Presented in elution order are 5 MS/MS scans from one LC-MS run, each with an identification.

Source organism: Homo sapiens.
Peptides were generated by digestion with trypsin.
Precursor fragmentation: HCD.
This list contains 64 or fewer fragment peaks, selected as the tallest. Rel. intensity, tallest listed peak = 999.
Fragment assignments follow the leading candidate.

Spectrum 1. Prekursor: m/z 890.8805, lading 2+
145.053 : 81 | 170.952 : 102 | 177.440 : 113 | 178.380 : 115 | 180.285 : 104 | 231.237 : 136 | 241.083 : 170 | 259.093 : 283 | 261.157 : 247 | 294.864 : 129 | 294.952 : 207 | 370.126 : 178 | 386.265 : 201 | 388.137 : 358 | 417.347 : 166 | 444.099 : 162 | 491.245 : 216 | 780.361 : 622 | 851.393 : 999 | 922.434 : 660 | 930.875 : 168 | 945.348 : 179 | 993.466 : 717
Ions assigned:
241.083 → b2-H2O
259.093 → b2
261.157 → y3
370.126 → b3-H2O
388.137 → b3
491.245 → y5
780.361 → y8
851.393 → y9
922.434 → y10
993.466 → y11
Peptide: EEEEEAAAAAAM[Oxidation]ATEGGK
Assignment confidence: fairly high
Modifications: oxidation on M12
Formula: C70H113N19O33S
Share of listed intensity explained: 70%

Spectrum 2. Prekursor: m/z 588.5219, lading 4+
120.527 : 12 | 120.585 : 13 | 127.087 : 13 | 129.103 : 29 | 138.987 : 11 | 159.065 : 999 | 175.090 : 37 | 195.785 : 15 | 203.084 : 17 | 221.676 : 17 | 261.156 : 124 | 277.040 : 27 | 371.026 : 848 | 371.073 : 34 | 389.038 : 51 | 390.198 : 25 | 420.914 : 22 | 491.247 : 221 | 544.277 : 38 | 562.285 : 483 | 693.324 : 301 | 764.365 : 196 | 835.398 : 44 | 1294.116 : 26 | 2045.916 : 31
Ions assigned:
129.103 → y1-H2O
261.156 → y3
390.198 → y4
491.247 → y5
544.277 → y6-H2O
562.285 → y6
693.324 → y7
764.365 → y8
835.398 → y9
Peptide: SDQKKEEEEEAAAAAAMATEGGK
Assignment confidence: fairly high
Modifications: none
Formula: C94H155N27O41S
Share of listed intensity explained: 40%

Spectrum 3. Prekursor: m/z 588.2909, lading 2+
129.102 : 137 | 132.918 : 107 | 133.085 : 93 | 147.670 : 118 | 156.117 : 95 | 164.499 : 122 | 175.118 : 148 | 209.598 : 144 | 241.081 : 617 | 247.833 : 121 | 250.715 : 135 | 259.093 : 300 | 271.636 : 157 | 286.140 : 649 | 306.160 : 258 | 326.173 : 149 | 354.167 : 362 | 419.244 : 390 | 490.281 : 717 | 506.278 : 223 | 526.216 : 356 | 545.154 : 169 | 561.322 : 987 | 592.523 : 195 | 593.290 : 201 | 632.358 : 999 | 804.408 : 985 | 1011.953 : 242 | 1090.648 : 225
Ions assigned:
175.118 → y1
241.081 → b2-H2O
259.093 → b2
286.140 → internal LGD
306.160 → y2
354.167 → b3-H2O
419.244 → y3
490.281 → y4
526.216 → b5-H2O
561.322 → y5
632.358 → y6
804.408 → y8
Peptide: EELGDAAAIMR
Assignment confidence: high
Modifications: none
Formula: C48H82N14O18S
Share of listed intensity explained: 72%

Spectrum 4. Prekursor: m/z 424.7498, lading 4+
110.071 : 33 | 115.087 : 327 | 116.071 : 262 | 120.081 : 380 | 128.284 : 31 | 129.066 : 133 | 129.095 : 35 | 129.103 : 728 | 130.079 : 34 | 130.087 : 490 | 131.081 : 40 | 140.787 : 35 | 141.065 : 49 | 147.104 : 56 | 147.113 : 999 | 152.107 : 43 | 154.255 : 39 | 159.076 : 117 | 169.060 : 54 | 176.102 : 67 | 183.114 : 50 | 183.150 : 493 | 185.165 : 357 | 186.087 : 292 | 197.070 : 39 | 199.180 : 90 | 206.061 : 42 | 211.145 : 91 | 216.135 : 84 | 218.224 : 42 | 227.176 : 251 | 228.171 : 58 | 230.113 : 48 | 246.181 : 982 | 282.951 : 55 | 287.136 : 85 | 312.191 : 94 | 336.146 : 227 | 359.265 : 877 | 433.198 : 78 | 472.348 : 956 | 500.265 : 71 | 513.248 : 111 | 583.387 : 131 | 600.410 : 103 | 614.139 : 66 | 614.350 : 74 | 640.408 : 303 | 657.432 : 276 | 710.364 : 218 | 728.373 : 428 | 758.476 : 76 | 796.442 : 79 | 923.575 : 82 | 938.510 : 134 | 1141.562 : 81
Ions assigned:
110.071 → Imm-H
120.081 → Imm-F
129.103 → y1-H2O
130.087 → y1-NH3
131.081 → internal TG-CO
141.065 → internal TG-H2O
147.113 → y1
159.076 → internal TG
183.150 → internal PI-CO
186.087 → internal GQ
199.180 → internal II-CO
211.145 → internal PI
216.135 → b2
227.176 → internal II
228.171 → y2-H2O
246.181 → y2
287.136 → internal TGQ
312.191 → internal PIT
359.265 → y3
472.348 → y4
500.265 → b4
513.248 → internal FHID
583.387 → y5-NH3
600.410 → y5
640.408 → y6-NH3
657.432 → y6
710.364 → b6-H2O
728.373 → b6
758.476 → y7
938.510 → b8
Peptide: SKFHIDPITGQIIVK
Assignment confidence: high
Modifications: none
Formula: C79H130N20O21
Share of listed intensity explained: 79%

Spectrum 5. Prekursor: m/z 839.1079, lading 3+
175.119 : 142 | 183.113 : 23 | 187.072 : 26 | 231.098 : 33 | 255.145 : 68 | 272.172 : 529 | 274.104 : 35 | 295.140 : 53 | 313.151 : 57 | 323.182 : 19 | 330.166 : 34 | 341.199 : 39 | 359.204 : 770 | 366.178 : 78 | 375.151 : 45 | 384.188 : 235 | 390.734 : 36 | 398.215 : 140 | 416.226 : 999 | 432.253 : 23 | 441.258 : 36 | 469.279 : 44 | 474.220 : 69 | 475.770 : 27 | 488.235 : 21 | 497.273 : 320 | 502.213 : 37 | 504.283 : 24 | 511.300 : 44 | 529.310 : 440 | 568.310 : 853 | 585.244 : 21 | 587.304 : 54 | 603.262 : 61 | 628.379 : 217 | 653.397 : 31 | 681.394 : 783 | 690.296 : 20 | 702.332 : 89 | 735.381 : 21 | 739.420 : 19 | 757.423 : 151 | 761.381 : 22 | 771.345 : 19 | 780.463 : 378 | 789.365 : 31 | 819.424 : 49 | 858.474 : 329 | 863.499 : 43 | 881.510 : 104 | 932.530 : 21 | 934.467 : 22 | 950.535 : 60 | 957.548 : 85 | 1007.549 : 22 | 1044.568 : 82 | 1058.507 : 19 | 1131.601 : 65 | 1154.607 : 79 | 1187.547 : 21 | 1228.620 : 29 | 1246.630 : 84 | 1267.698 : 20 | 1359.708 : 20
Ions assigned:
175.119 → y1
187.072 → internal GE
231.098 → internal TE
255.145 → y2-NH3
272.172 → y2
274.104 → internal SGE
330.166 → internal VTE
359.204 → y3
375.151 → internal TSGE
398.215 → y4-H2O
416.226 → y4
511.300 → y5-H2O
529.310 → y5
628.379 → y6
757.423 → y7
858.474 → y8
1044.568 → y10
1131.601 → y11
1228.620 → y12-H2O
1246.630 → y12
1359.708 → y13
Peptide: [Acetyl]-GGGTALAIVTSGELDSSVTEVLGSPR
Assignment confidence: fairly high
Modifications: acetylation on the N-terminus
Formula: C106H179N29O41
Share of listed intensity explained: 51%